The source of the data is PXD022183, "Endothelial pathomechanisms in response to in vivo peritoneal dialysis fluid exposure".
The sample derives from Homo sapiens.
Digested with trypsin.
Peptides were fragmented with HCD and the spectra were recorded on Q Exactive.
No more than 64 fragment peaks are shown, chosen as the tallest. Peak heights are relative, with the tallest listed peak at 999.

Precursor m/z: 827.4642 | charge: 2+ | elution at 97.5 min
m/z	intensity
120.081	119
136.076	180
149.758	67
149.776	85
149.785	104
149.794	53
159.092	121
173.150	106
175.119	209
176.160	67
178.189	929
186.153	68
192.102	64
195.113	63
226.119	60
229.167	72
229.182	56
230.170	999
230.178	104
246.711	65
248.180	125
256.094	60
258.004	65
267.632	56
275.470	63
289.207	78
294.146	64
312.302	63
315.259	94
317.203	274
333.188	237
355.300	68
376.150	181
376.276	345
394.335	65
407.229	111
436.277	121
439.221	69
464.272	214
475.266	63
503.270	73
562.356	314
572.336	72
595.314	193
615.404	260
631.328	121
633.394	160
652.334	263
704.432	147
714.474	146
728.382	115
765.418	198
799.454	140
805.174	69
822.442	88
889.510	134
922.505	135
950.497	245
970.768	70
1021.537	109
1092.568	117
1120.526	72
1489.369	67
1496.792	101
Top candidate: [+229.1629]-SFMGLGQAAWK[+229.1629]
Certainty: 99%
Other candidates: none in contention
Mods: a TMT 6/10/11-plex tag on the N-terminus and a TMT 6/10/11-plex tag on K11; Molecular formula: C71[13C]8H122N16[15N]2O18S; Calculated monoisotopic mass: 1652.9114 Da; Precursor error: +1.5 ppm; Share of listed intensity explained: 46%; Cleavages seen: 10 of 10; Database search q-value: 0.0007; Order taken from the database: none
Ions assigned:
120.081	119	F immonium
136.076	180	unassigned
149.758	67	unassigned
149.776	85	unassigned
149.785	104	unassigned
149.794	53	unassigned
159.092	121	W immonium
173.150	106	unassigned
175.119	209	unassigned
176.160	67	unassigned
178.189	929	unassigned
186.153	68	unassigned
192.102	64	unassigned
195.113	63	unassigned
226.119	60	unassigned
229.167	72	unassigned
229.182	56	unassigned
230.170	999	cleaved tag
230.178	104	unassigned
246.711	65	unassigned
248.180	125	unassigned
256.094	60	unassigned
258.004	65	unassigned
267.632	56	unassigned
275.470	63	unassigned
289.207	78	a1
294.146	64	unassigned
312.302	63	unassigned
315.259	94	unassigned
317.203	274	b1
333.188	237	unassigned
355.300	68	unassigned
376.150	181	unassigned
376.276	345	y1
394.335	65	unassigned
407.229	111	unassigned
436.277	121	a2
439.221	69	unassigned
464.272	214	b2
475.266	63	unassigned
503.270	73	unassigned
562.356	314	y2
572.336	72	unassigned
595.314	193	b3
615.404	260	unassigned
631.328	121	unassigned
633.394	160	y3
652.334	263	b4
704.432	147	y4
714.474	146	unassigned
728.382	115	unassigned
765.418	198	b5
799.454	140	unassigned
805.174	69	unassigned
822.442	88	b6
889.510	134	y6
922.505	135	a7
950.497	245	b7
970.768	70	unassigned
1021.537	109	b8
1092.568	117	b9
1120.526	72	unassigned
1489.369	67	unassigned
1496.792	101	unassigned